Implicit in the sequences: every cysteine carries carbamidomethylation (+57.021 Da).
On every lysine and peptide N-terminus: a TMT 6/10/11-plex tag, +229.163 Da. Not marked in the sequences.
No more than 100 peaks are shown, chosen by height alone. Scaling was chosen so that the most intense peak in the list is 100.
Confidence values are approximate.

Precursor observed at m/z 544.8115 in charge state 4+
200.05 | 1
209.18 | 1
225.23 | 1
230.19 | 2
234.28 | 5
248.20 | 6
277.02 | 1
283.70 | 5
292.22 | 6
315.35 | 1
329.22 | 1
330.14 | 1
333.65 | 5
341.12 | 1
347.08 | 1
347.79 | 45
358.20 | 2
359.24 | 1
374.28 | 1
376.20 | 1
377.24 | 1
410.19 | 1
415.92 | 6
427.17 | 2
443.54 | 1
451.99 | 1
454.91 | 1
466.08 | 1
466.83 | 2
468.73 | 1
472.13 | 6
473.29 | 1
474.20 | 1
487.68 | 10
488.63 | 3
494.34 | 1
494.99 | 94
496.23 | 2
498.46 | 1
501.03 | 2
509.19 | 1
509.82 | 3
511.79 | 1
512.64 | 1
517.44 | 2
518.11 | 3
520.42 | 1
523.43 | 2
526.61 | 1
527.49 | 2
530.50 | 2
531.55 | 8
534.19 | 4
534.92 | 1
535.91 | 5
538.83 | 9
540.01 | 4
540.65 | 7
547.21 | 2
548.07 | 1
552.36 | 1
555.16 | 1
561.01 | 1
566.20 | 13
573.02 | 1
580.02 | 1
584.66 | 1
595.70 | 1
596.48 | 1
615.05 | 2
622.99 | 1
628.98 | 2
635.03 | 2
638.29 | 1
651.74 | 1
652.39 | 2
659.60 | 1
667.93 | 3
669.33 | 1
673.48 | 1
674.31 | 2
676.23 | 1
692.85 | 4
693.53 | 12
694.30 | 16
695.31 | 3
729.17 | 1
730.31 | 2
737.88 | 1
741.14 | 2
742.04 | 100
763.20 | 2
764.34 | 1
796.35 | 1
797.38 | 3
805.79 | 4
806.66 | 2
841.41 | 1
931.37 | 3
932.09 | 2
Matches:
- QHAQPPKPASESSVVR, 0.99
Modified residues: only the fixed ones
Elemental formula: C89[13C]8H160N26[15N]2O28
Error: +0.1 ppm
Share of listed intensity explained: 62%
Cleavages seen: 5 of 15
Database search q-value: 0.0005
Protein's organism: Mus musculus
Precursor neutral mass: 2175.217 Da
Order not shown by the fragments: Q1-H2, P6-K7, P8-R16
Interpreted peaks:
| m/z | ion |
|---|---|
| 931.37 | y(9) |
| 693.53 | y(11) 2+ +PK |
| 742.04 | y(12) 2+ +P |
| 805.79 | y(13) 2+ +Q |
| 248.20 | b(2) 2+ +QH |
| 566.20 | b(3) +A |
| 283.70 | b(3) 2+ |
| 694.30 | b(4) +Q |
| 347.79 | b(4) 2+ |
| 494.99 | y(12) 3+ or b(2) |
| 695.31 | b(4) isotope |

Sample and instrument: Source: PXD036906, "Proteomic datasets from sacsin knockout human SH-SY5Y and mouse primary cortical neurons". Material from Mus musculus was analysed. Protein digestion was performed with trypsin. Fragmentation technique: CID. Fragment masses are of low resolution, good to about 0.5 m/z.